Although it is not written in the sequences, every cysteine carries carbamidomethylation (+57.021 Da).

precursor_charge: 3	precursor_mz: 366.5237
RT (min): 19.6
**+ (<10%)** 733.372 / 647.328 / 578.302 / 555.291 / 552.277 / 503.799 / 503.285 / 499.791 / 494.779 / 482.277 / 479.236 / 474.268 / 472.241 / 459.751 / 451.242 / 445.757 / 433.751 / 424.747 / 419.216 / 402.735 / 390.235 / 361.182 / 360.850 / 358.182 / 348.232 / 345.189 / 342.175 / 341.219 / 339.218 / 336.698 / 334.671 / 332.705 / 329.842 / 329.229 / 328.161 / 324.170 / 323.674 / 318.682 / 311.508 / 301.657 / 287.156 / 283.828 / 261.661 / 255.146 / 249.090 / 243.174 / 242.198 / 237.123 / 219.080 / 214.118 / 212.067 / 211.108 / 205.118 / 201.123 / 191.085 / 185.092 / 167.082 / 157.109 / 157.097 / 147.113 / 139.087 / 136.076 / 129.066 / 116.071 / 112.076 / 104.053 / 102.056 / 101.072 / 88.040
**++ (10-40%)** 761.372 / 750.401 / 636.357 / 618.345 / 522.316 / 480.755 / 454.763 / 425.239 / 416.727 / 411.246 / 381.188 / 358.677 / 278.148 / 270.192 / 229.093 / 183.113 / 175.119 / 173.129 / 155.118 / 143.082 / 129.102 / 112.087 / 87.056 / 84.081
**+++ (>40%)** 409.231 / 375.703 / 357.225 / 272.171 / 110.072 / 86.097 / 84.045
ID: M[Oxidation]TVNNLHPR
Estimated confidence: 99%
Next best: none
Precursor mass error: +4.1 ppm; Protein match: Polymerase delta-interacting protein 3 (POLDIP3, Q9BY77); Precursor neutral mass: 1096.549 Da; Stretches of unproven order: M1-T2
Fragment annotation:
  86.097 Imm-L/I
  87.056 Imm-N
  104.053 Imm-M
  110.072 Imm-H
  112.087 Imm-R-NH3
  157.109 y1-H2O
  175.119 y1
  185.092 b2-CH4SO
  205.118 y3^2+
  249.090 b2
  255.146 y2-NH3
  261.661 y4^2+
  272.171 y2
  283.828 y7^3+
  318.682 y5^2+
  328.161 internal VNN
  342.175 internal NNL
  345.189 precursor-CH4SO^3+
  360.850 precursor-NH3^3+
  361.182 precursor-NH3^3+ isotope
  375.703 y6^2+
  409.231 y3
  416.727 y7-NH3^2+
  425.239 y7^2+
  479.236 internal NNLH
  522.316 y4
  636.357 y5
  733.372 y6-NH3
  750.401 y6

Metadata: Species of origin: Homo sapiens. Recorded for this sample: strain: HEK293T; material: cells. Proteins were digested with trypsin. Peptides were fragmented with HCD.